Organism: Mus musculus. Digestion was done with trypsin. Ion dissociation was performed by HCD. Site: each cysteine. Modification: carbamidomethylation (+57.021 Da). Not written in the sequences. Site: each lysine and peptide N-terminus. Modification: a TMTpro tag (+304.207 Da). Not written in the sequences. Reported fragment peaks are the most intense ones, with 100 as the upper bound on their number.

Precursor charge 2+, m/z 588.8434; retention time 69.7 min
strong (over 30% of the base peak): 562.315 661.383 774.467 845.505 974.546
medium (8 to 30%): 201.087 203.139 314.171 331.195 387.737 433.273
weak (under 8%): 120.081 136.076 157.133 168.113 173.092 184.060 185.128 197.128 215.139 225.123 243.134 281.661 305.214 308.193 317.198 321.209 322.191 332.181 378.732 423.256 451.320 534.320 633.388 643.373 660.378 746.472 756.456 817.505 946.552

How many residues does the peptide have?
It has 8 residues.

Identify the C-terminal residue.
It is alanine (A).

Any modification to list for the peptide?
Negative.

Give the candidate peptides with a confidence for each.
QEVLAELA (almost certain, 99%)

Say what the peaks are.
- 173.092: int AE-CO
- 185.128: y2-H2O
- 201.087: int AE
- 203.139: y2
- 215.139: int EL-CO
- 225.123: int EL-H2O
- 243.134: int EL
- 305.214: intact tag
- 314.171: y3-H2O
- 332.181: y3
- 433.273: b1
- 534.320: a2
- 562.315: b2
- 633.388: a3
- 643.373: b3-H2O
- 661.383: b3
- 746.472: a4
- 756.456: b4-H2O
- 774.467: b4
- 817.505: a5
- 845.505: b5
- 946.552: a6
- 974.546: b6

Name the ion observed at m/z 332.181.
m/z 332.181 is assigned as y3, that is, the last 3 residues (ELA), charge 1+.

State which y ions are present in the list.
y2 and y3.

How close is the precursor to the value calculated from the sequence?
Since the calculated m/z is 588.8434, the error works out to 0.0 ppm.

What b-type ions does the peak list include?
b1, b2, b3, b4, b5 and b6.